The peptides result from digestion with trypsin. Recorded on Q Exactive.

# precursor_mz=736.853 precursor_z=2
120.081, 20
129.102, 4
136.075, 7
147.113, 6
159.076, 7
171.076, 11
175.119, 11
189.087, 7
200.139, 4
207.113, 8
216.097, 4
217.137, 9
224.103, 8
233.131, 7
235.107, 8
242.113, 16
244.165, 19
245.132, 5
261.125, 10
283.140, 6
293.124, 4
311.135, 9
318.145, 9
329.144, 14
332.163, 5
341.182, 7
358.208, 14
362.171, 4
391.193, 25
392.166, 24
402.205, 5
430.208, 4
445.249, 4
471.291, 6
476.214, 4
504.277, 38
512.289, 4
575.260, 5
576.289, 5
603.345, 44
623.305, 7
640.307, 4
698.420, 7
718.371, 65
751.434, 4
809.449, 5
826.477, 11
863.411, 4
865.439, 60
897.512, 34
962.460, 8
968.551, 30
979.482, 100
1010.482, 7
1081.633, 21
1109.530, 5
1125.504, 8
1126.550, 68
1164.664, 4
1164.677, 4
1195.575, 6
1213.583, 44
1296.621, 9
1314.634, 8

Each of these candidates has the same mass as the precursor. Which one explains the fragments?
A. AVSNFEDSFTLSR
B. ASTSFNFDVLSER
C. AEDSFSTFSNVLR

ASTSFNFDVLSER, option B. How many b and y ions does each candidate match? 1 for A, 11 for B and 1 for C.

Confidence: 99%
What each peak is: 175.119 y1 +R, 391.193 y3 +SE, 504.277 y4 +L, 603.345 y5 +V, 718.371 y6 +D, 865.439 y7 +F, 979.482 y8 +N, 1126.550 y9 +F, 1213.583 y10 +S, 1314.634 y11 +T, 159.076 b2 +AS, 962.460 y8-17, 1109.530 y9-17, 1195.575 y10-18, 1296.621 y11-18, 242.113 b3-18, 329.144 b4-18, 476.214 b5-18, 171.076 internal-ST-18, 189.087 internal-ST, 207.113 internal-SF-28, 235.107 internal-SF, 362.171 internal-FDV, 120.081 immonium F